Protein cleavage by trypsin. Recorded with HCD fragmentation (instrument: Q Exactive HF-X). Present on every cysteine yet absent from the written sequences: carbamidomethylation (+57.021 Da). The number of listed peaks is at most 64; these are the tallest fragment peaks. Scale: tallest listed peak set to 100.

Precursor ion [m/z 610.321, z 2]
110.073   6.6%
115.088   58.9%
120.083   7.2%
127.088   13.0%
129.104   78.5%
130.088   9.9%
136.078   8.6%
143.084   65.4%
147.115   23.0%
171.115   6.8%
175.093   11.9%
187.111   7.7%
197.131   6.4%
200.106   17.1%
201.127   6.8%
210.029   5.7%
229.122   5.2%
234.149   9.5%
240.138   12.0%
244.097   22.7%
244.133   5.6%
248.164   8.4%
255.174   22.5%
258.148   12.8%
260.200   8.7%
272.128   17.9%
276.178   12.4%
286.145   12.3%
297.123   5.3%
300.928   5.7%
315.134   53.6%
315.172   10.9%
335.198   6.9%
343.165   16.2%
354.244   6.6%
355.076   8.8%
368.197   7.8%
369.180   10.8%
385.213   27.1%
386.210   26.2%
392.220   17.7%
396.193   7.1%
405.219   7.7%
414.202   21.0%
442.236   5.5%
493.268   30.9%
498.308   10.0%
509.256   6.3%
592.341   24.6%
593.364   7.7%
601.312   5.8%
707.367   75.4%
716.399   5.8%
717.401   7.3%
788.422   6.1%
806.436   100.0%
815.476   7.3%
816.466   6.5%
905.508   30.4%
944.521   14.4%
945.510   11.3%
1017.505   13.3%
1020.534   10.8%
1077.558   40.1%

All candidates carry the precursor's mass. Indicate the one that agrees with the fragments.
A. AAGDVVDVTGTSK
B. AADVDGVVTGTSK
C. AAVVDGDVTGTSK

A fits best. Looking at matched b and y ions, we get 15 for A, 8 for B and 9 for C.

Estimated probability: 99%
Assigned peaks: 115.088 -> a2, 129.104 -> y1-18, 130.088 -> y1-17, 143.084 -> b2, 147.115 -> y1, 200.106 -> b3, 201.127 -> int(VT), 234.149 -> y2, 240.138 -> int(VTG-18), 244.097 -> int(AGD), 258.148 -> int(VTG), 272.128 -> int(GDV), 297.123 -> b4-18, 315.134 -> b4, 335.198 -> y3, 343.165 -> int(AGDV), 386.210 -> a5, 392.220 -> y4, 396.193 -> b5-18, 414.202 -> b5, 493.268 -> y5, 592.341 -> y6, 601.312 -> precursor-18^2, 707.367 -> y7, 788.422 -> y8-18, 806.436 -> y8, 905.508 -> y9, 1020.534 -> y10, 1077.558 -> y11